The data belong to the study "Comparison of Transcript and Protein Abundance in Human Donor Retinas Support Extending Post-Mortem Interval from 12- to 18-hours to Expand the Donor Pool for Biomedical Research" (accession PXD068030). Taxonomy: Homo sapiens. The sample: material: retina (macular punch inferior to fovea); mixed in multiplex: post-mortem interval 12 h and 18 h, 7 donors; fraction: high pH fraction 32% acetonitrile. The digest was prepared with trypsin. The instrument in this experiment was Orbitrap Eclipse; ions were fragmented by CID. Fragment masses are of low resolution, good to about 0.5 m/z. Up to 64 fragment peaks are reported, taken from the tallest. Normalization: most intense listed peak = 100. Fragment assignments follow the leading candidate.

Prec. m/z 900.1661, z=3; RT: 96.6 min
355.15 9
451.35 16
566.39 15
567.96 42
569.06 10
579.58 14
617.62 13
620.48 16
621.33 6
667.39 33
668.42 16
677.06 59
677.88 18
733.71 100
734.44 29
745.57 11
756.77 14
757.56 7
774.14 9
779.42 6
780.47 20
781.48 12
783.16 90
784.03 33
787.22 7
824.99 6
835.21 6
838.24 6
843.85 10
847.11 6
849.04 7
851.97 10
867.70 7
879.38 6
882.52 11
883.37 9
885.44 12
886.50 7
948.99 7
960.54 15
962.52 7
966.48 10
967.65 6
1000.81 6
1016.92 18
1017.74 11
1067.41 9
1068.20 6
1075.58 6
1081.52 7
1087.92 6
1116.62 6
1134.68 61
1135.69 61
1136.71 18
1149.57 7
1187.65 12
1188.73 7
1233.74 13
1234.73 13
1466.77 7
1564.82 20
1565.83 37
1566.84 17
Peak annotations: 451.35 -> y1, 566.39 -> y2, 567.96 -> y7^2, 617.62 -> y8^2, 620.48 -> b8^2, 667.39 -> y3, 668.42 -> y3 iso1, 677.06 -> b9^2, 733.71 -> b10^2, 774.14 -> b11-H2O^2, 780.47 -> y4, 781.48 -> y4 iso1, 783.16 -> b11^2, 885.44 -> b5, 886.50 -> b5 iso1, 966.48 -> y5, 967.65 -> y5 iso1, 1016.92 -> b15^2, 1067.41 -> b16^2, 1116.62 -> y7-H2O, 1134.68 -> y7, 1233.74 -> y8, 1564.82 -> b11
Top hit: (tmtpro)-LC(cam)GSYPQELIVPAWITDK(tmtpro)
How sure: probable, 90%
Chemical formula: C112[13C]14H198N24[15N]4O34S
Monoisotopic mass: 2697.4697 Da
Precursor error: +2.5 ppm
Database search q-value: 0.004
From protein: Phosphatidylinositol-3,5-bisphosphate 3-phosphatase MTMR3 (MTMR3, Q13615)
Organism: Homo sapiens
Measured neutral mass: 2697.476 Da